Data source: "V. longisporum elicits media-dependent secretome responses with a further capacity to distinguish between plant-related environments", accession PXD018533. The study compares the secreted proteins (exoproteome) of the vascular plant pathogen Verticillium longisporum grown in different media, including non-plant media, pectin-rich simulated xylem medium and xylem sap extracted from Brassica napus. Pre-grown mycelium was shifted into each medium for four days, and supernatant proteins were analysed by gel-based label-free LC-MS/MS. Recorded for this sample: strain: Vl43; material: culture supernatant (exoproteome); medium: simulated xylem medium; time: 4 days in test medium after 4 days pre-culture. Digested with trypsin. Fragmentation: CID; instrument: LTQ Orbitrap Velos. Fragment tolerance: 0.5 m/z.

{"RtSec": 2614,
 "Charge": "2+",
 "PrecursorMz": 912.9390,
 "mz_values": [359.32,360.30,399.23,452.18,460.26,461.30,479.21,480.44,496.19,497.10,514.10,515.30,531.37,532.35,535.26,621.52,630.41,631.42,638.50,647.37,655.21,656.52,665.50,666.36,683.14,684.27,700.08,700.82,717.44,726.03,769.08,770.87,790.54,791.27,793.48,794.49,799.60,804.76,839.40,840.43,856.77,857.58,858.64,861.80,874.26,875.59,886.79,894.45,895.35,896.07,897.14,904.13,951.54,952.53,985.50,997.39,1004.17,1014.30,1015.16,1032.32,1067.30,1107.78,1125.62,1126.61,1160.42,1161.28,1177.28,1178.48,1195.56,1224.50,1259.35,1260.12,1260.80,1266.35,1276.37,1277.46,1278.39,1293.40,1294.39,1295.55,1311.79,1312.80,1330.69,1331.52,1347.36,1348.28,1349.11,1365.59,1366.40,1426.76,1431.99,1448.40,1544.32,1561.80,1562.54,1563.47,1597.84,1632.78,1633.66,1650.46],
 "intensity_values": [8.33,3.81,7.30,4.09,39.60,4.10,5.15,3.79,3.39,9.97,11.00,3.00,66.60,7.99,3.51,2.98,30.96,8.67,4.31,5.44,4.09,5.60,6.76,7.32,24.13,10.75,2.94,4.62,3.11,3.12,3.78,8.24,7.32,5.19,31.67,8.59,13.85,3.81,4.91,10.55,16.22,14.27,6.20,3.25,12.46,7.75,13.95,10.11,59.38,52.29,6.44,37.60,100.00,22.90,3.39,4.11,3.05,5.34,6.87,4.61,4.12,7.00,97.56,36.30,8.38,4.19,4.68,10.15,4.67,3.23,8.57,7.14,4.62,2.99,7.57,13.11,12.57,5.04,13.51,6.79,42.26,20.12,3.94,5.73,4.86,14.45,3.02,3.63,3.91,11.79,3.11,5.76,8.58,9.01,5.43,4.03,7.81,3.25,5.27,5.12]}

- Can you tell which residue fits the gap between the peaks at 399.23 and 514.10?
  A residue mass of 115.03, that of aspartate (D), matches the observed gap of 114.87.

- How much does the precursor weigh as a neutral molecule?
  The neutral mass is 1823.863 Da, from (m/z − 1.00728) × 2.

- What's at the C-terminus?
  Arginine, written R.

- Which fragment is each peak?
  359.32 = y3+, 399.23 = b4+, 460.26 = y4+, 461.30 = y4+ 13C, 496.19 = b5-H2O+, 497.10 = b5-NH3+, 514.10 = b5+, 515.30 = b5+ 13C, 531.37 = y5+, 532.35 = y5+ 13C, 630.41 = y6+, 631.42 = y6+ 13C, 770.87 = y13++, 793.48 = y7+, 794.49 = y7+ 13C, 799.60 = y14++, 874.26 = b7+, 894.45 = y8+, 904.13 = p-H2O++, 951.54 = y9+, 952.53 = y9+ 13C, 1032.32 = b9+, 1125.62 = y10+, 1126.61 = y10+ 13C, 1178.48 = b10-NH3+, 1195.56 = b10+, 1277.46 = b11-NH3+, 1278.39 = b11-NH3+ 13C, 1311.79 = y11+, 1312.80 = y11+ 13C, 1365.59 = b12+, 1426.76 = y12+, 1561.80 = b14-H2O+, 1597.84 = y14+, 1632.78 = b15-H2O+, 1633.66 = b15-NH3+

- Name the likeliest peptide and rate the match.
  LNGNDWC[Propionamide]GTYVATIAR (probable, 90%)

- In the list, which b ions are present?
  b4, b5, b7, b9, b10 and b12.